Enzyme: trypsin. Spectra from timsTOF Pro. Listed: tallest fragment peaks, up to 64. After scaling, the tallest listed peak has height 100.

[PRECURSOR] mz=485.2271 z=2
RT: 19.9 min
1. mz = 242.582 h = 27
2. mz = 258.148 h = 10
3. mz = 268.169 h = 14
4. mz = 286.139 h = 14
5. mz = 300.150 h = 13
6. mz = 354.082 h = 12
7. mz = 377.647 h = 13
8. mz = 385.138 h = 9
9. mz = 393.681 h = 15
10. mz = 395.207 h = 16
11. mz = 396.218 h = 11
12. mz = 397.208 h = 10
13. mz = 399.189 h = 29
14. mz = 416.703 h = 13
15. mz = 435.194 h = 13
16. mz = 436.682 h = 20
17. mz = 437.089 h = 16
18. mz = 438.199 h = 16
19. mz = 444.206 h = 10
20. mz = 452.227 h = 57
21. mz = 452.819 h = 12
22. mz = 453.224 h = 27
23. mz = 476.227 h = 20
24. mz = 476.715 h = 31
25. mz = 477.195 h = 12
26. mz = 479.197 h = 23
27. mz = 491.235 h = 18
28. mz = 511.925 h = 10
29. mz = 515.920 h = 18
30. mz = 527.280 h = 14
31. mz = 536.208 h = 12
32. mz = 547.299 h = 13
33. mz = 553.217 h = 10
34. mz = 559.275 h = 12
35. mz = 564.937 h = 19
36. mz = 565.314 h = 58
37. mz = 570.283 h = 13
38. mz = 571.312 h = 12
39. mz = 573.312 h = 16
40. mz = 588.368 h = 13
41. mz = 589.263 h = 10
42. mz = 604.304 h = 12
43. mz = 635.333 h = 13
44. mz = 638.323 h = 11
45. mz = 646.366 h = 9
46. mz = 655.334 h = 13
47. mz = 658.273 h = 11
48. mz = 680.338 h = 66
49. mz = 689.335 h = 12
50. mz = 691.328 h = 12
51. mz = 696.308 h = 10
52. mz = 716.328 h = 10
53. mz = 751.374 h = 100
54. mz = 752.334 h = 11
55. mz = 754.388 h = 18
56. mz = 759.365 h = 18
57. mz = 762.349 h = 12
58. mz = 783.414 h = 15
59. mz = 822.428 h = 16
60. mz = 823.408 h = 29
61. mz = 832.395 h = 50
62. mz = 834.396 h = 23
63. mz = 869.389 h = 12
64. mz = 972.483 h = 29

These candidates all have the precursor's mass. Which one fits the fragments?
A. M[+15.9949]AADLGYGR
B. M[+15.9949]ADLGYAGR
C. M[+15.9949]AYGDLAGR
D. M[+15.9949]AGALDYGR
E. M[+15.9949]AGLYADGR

A = M[+15.9949]AADLGYGR.

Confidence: 99%
Interpreted peaks: 395.21: y3; 452.23: y4; 565.31: y5; 680.34: y6; 751.37: y7; 435.19: y4-NH3; 476.23: p-H2O++; 476.72: p-NH3++; 286.14: int DLG